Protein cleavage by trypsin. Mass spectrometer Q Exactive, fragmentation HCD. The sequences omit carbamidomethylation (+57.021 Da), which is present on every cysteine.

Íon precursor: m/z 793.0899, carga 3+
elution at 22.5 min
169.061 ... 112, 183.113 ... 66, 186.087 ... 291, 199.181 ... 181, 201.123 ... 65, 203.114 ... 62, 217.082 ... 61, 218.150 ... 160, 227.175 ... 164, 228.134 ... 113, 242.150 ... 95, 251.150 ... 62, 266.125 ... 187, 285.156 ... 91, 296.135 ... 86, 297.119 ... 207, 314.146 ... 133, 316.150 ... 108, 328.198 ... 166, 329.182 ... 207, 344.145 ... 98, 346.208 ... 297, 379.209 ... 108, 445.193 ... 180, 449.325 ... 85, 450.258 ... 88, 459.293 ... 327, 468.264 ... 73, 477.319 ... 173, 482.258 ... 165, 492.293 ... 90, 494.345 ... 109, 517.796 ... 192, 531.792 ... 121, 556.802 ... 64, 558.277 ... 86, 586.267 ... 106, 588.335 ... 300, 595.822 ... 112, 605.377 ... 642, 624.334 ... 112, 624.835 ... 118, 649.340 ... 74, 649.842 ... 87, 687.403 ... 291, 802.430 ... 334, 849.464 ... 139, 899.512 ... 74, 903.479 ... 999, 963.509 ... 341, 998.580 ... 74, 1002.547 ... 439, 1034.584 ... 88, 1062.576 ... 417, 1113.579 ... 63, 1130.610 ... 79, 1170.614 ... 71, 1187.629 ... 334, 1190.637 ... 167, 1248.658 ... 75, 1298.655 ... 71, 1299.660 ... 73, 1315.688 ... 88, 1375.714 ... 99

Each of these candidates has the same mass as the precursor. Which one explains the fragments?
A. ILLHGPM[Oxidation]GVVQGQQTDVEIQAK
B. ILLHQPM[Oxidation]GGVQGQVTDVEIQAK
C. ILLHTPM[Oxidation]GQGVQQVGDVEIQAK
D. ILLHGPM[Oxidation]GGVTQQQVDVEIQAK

The peptide is ILLHQPM[Oxidation]GGVQGQVTDVEIQAK (B). The b and y ion matches total 9 for A, 23 for B, 8 for C and 8 for D.

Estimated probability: 0.99
Assignments: QG internal 186.087; a2 199.181; y2-NH3 201.123; TD internal 217.082; y2 218.150; b2 227.175; VQ internal 228.134; IQ internal 242.150; LH internal 251.150; HQ internal 266.125; GVQ internal 285.156; QGQ internal 314.146; VTD internal 316.150; y3-H2O 328.198; y3-NH3 329.182; DVE internal 344.145; y3 346.208; LHQ internal 379.209; TDVE internal 445.193; a4 449.325; y4 459.293; b4 477.319; b9++ 482.258; LLHQ internal 492.293; b10++ 531.792; y10-H2O++ 556.802; PM[Oxidation]GGVQ internal 586.267; y5 588.335; b11++ 595.822; b5 605.377; b12++ 624.334; b12++ isotope 624.835; y12-H2O++ 649.340; y12-H2O++ isotope 649.842; y6 687.403; y7 802.430; b7 849.464; b9-CH4SO 899.512; y8 903.479; b9 963.509; b10-CH4SO 998.580; y9 1002.547; a10 1034.584; b10 1062.576; y10-NH3 1113.579; y10 1130.610; y11 1187.629; b11 1190.637; y12-NH3 1298.655; y12-NH3 isotope 1299.660; y12 1315.688; b13 1375.714